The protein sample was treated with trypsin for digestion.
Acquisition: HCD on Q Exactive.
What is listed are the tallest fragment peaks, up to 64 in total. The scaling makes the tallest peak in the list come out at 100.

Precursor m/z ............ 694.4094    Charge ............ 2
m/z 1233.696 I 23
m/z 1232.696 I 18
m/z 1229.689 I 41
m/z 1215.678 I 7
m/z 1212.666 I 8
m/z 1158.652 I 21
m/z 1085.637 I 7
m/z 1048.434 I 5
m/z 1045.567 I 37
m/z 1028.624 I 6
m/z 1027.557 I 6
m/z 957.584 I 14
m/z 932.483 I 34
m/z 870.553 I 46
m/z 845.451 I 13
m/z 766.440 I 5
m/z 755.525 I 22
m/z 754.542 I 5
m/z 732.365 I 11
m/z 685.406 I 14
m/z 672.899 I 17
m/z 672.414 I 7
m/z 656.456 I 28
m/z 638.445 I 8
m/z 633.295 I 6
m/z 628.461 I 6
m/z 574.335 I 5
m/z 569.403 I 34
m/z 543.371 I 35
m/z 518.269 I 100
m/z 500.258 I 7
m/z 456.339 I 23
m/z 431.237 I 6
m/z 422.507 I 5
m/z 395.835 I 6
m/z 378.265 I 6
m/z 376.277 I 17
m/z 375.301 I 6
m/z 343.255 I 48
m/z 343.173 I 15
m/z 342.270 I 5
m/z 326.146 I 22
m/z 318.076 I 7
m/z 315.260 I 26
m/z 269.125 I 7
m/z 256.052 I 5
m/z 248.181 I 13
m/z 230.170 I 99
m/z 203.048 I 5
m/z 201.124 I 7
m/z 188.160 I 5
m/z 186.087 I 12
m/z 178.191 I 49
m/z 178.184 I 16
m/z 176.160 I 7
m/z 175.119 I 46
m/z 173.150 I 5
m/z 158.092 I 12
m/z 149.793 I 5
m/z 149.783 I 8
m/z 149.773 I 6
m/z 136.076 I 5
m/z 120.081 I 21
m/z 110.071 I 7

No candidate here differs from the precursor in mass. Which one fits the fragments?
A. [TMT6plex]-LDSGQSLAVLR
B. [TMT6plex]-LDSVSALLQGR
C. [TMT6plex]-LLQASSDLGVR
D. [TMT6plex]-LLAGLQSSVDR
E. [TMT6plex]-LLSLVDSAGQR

[TMT6plex]-LLSLVDSAGQR (E). Compare the matched b and y ions: 3 for A, 4 for B, 5 for C, 5 for D and 17 for E.

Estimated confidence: 99%
Annotation: 518.269 [y5]; 230.170 [intact tag]; 343.255 [b1]; 870.553 [b6]; 175.119 [y1]; 1045.567 [y10]; 543.371 [b3]; 932.483 [y9]; 656.456 [b4]; 315.260 [a1]; 456.339 [b2]; 755.525 [b5]; 343.173 [y3-NH3]; 685.406 [precursor-H2O(2+)]; 957.584 [b7]; 845.451 [y8]; 186.087 [int. GQ]; 158.092 [y1-NH3]; 732.365 [y7]; 638.445 [b4-H2O]; 1085.637 [b9]; 201.124 [int. LS]; 500.258 [y5-H2O]; 628.461 [a4]; 1027.557 [y10-H2O]; 1028.624 [b8]; 431.237 [y4]; 633.295 [y6]